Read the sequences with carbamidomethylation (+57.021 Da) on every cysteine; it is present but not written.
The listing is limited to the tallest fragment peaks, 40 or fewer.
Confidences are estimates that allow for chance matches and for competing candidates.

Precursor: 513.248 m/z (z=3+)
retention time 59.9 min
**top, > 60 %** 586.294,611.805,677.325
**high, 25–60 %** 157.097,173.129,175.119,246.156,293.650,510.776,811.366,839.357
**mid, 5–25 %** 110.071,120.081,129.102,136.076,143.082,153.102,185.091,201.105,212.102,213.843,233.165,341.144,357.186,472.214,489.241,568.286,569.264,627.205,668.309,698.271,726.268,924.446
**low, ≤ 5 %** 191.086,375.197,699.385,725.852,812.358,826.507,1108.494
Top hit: SPMSDSVLLPNEAR + a sodium ion in place of a proton (+21.982 Da) (site open)
Certainty: 90%
Protein: Reelin (DPMN_004902, A0A9D4RW06)
Position in protein: 934-947
What each peak is:
ion	m/z
a2	157.097
y1	175.119
b2	185.091
int(PN)	212.102
y2	246.156
y5 2+	293.650
int(PNE)	341.144
y3-H2O	357.186
y3	375.197
y4-NH3	472.214
y4	489.241
y10 2+	568.286
y5-NH3	569.264
y5	586.294
y11 2+	611.805
b6	627.205
y12 2+	677.325
y13 2+	725.852
b7	726.268
a8	811.366
b8	839.357

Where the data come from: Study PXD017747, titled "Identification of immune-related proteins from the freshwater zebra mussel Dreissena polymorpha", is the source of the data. The sample was prepared from Dreissena polymorpha. The peptides result from digestion with trypsin. Instrument = Q Exactive HF.